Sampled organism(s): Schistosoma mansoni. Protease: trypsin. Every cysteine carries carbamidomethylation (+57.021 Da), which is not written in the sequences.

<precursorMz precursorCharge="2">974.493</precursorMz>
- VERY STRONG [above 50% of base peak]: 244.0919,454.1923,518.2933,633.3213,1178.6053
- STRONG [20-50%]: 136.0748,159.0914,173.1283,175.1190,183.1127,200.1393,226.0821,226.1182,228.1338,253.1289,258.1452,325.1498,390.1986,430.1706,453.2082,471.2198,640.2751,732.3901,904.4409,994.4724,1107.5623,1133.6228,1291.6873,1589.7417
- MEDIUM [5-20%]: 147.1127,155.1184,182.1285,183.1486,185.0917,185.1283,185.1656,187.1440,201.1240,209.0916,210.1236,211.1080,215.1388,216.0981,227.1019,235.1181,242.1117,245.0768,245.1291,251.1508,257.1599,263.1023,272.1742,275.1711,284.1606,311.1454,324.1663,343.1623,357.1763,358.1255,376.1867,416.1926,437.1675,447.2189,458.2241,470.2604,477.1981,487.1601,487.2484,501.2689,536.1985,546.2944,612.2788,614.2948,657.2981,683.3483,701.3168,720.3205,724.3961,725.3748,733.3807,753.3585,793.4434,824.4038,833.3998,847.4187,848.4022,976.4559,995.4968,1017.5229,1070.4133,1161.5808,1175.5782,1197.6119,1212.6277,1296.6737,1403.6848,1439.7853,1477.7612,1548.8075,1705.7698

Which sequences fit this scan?
#1 QVNEWIALFDVDKDQK	secure, 99%

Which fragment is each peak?
147.1127,y1
275.1711,y2
390.1986,y3
518.2933,y4
633.3213,y5
732.3901,y6
847.4187,y7
1107.5623,y9
1178.6053,y10
1291.6873,y11
1477.7612,y12
228.1338,b2
471.2198,b4
657.2981,b5
257.1599,y2-H2O
258.1452,y2-NH3
501.2689,y4-NH3
1161.5808,y10-NH3
210.1236,b2-H2O
211.1080,b2-NH3
324.1663,b3-H2O
325.1498,b3-NH3
453.2082,b4-H2O
454.1923,b4-NH3
640.2751,b5-NH3
753.3585,b6-NH3
200.1393,a2
185.1283,int(IA)
216.0981,int(NE-CO)
226.0821,int(NE-H2O)
244.0919,int(NE)
263.1023,int(FD)
343.1623,int(VNE)
376.1867,int(LFD)
430.1706,int(NEW)
458.2241,int(DVDK)
477.1981,int(FDVD)
159.0914,Imm-W

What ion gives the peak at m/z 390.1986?
The peak at m/z 390.1986 belongs to y3, i.e. the last 3 residues (DQK), charge 1+.

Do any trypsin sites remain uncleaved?
Missed sites: 1, after K13.